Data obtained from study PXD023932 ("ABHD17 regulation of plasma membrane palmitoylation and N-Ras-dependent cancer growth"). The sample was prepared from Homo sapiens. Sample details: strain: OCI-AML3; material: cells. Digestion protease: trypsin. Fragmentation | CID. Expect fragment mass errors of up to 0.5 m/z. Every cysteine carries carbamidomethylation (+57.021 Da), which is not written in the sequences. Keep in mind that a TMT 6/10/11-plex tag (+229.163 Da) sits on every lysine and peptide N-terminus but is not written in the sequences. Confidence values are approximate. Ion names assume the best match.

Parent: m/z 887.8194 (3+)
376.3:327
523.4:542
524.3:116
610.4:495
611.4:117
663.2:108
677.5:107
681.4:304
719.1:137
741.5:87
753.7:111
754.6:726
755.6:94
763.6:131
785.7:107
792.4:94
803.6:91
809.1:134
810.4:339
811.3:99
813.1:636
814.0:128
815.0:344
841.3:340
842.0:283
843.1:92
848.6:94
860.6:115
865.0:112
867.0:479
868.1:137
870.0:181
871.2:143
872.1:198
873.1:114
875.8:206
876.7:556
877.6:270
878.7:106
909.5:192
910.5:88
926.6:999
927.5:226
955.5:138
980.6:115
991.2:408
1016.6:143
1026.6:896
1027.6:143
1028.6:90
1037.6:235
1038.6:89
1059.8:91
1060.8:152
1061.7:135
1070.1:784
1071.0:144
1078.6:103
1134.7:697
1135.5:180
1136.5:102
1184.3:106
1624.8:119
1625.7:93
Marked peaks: 376.3 (y1 +K), 523.4 (y2 +F), 610.4 (y3 +S), 681.4 (y4 +A), 810.4 (y5 +E), 909.5 (y6 +V), 980.6 (y7 +A), 1037.6 (y8 +G), 677.5 (b11²⁺), 763.6 (b13²⁺ +TA), 1624.8 (b14 +V), 813.1 (b14²⁺), 841.3 (b15²⁺ +G), 876.7 (b16²⁺ +A), 926.6 (b17²⁺ +V), 991.2 (b18²⁺ +E), 1026.6 (b19²⁺ +A), 1070.1 (b20²⁺ +S), 792.4 (y5-H2O), 719.1 (b12-H2O²⁺), 1134.7 (b21-H2O²⁺), 754.6 (b13-H2O²⁺ or y13²⁺), 524.3 (y2 13C), 611.4 (y3 13C), 811.3 (y5 13C), 910.5 (y6 13C), 1038.6 (y8 13C), 1625.7 (b14 13C)
Suggested sequence: LAPITSDPT(fo)EATAVGAVEASFK
Chance of being right: 55%
Also possible: LAPITSDPTEAT(fo)AVGAVEASFK, 15%; LAPIT(fo)SDPTEATAVGAVEASFK, 10%; LAPITS(fo)DPTEATAVGAVEASFK, 5%
Protein: Pyruvate kinase PKM (PKM, P14618) | Protein's organism: Homo sapiens | Precursor neutral mass: 2660.436 Da